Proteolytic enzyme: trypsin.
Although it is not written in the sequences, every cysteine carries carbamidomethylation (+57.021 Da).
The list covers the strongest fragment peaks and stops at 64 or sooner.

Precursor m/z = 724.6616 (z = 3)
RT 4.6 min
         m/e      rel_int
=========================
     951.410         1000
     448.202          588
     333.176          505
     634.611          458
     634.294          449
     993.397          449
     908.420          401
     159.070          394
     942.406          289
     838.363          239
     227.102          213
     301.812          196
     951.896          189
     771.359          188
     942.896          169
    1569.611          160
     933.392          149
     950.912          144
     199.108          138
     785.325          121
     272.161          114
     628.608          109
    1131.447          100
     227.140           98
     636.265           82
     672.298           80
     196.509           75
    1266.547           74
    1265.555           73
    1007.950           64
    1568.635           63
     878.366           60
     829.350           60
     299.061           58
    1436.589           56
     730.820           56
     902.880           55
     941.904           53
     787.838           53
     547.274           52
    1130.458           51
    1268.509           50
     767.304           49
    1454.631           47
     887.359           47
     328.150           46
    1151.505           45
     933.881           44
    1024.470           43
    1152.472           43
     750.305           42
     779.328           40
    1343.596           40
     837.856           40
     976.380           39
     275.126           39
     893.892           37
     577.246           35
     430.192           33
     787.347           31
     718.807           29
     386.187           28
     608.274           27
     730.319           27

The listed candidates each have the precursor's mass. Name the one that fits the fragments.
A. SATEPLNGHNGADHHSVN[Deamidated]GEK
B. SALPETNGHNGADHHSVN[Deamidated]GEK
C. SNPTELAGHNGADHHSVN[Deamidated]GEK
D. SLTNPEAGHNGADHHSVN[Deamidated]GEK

B (SALPETNGHNGADHHSVN[Deamidated]GEK). In terms of matched b and y ions, the counts are 11 for A, 14 for B, 10 for C and 10 for D.

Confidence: 0.99
Fragment matches: y3+ 333.176, y4+ 448.202, y5+ 547.274, y6+ 634.294, y7+ 771.359, y7++ 386.187, y8+ 908.420, y11+ 1151.505, y12+ 1265.555, y14++ 730.319, y15++ 787.347, y16++ 837.856, y18++ 950.912, b3+ 272.161, y4-H2O+ 430.192, y16-NH3++ 829.350, y18-H2O++ 941.904, y18-NH3++ 942.406, internal PET 328.150